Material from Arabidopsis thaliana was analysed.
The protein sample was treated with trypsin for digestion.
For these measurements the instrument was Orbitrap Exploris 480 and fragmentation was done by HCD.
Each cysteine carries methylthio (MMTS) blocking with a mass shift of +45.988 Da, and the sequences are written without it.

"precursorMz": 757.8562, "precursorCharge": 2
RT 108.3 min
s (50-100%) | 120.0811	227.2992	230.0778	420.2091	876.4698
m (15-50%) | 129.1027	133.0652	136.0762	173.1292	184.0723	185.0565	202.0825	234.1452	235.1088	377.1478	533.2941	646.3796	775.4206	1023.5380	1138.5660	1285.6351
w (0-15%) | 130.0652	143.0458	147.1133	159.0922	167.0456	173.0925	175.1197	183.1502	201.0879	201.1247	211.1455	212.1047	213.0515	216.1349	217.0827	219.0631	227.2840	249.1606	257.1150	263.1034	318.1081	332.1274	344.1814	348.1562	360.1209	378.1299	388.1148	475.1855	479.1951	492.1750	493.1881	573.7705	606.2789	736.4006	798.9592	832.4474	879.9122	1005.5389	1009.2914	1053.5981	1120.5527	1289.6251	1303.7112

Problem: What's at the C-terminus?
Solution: Lysine (K).

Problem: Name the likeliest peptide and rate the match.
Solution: NDFDFTELLGESK
Probability correct: 99%

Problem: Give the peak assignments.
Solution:
imm F 120.0811
b2 230.0778
y4 420.2091
y8 876.4698
y10 1138.5660
y9 1023.5380
a2 202.0825
y5 533.2941
y11 1285.6351
y7 775.4206
y2 234.1452
y6 646.3796
b3 377.1478
y1-H2O 129.1027
internal DF-CO 235.1088
internal DF 263.1034
b4 492.1750
b3-NH3 360.1209
internal ES 217.0827
y1 147.1133
b2-NH3 213.0515
internal DFD 378.1299
y10-H2O 1120.5527
internal TEL 344.1814
y2-H2O 216.1349

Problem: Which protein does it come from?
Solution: A_IG002N01.4 protein (A_IG002N01.4, O04604), residues 320 to 332 (other genes whose proteins hold it: 6).

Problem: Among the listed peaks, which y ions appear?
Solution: y1, y2, y4, y5, y6, y7, y8, y9, y10 and y11.

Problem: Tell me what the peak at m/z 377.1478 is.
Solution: Peak m/z 377.1478 -> b3: the first 3 residues (NDF), charge 1+.